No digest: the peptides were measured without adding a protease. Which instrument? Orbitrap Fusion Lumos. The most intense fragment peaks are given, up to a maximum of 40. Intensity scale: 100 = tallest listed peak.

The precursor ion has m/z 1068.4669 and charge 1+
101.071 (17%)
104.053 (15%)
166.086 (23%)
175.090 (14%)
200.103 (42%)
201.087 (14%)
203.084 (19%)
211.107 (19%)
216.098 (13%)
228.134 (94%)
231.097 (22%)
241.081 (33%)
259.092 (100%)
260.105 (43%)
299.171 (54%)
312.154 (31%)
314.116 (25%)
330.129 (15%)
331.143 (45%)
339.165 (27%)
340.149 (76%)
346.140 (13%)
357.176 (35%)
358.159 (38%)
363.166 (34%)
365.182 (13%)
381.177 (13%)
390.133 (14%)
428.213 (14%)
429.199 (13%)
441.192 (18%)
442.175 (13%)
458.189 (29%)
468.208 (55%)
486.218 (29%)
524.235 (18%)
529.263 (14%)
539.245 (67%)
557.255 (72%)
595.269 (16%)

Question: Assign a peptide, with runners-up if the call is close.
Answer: EEVQAMQSF, 99%

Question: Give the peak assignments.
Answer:
101.071,imm(Q)
104.053,imm(M)
166.086,y1
231.097,a2
259.092,b2
299.171,internal VQA
331.143,internal QAM
339.165,internal EVQ-H2O
357.176,internal EVQ
358.159,b3
363.166,y3-H2O
381.177,y3
428.213,internal EVQA
468.208,b4-H2O
486.218,b4
529.263,a5
539.245,b5-H2O
557.255,b5

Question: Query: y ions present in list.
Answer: y1 and y3.

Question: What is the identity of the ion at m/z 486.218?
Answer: Ion: b4. m/z: 486.218. Corresponds to the first 4 residues (EEVQ), charge 1+.